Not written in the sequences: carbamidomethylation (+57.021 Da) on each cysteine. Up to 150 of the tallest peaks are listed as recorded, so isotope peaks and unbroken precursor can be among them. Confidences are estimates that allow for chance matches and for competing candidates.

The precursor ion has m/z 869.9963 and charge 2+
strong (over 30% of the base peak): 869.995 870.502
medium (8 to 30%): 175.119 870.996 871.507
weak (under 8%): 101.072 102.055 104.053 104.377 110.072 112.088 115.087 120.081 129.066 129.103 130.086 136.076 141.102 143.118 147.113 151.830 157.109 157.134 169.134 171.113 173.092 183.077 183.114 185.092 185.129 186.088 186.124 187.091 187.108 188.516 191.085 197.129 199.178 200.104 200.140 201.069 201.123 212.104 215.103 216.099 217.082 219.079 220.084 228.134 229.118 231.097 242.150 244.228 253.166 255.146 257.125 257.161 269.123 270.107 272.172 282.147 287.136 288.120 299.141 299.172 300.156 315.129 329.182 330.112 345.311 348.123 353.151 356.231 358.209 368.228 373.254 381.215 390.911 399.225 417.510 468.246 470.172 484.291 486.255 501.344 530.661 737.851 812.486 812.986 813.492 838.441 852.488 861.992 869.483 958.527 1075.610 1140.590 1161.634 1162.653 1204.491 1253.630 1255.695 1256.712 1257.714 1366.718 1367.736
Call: DVIRPSLTAQAVDVVR
Conf.: good, 90%
Precursor error: +2.5 ppm
Explained intensity: 22%
Bond coverage: 6 of 15
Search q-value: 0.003
Protein: HAD hydrolase, family IB (L490_3883, A0ABR4RDF0)
Location: 87-102
Organism: Bordetella bronchiseptica
Residues whose order the peaks leave open: I3-R4, P5-L7, T8-D13
Interpreted peaks:
y(1)	175.119
y(3)	373.254
y(9)	958.527
y(12)	1255.695
y(15)^2	812.486
b(2)	215.103
b(4)	484.291
b(13)	1366.718
y(1)-H2O	157.109
y(2)-NH3	257.161
y(3)-NH3	356.231
a(2)	187.108
p^2	869.995
imm. Q	101.072
imm. R-NH3	112.088

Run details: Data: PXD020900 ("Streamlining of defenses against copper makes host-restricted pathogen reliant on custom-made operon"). The sample is from Bordetella bronchiseptica. Protein digestion was performed with trypsin. Mass spectrometer used: Q Exactive.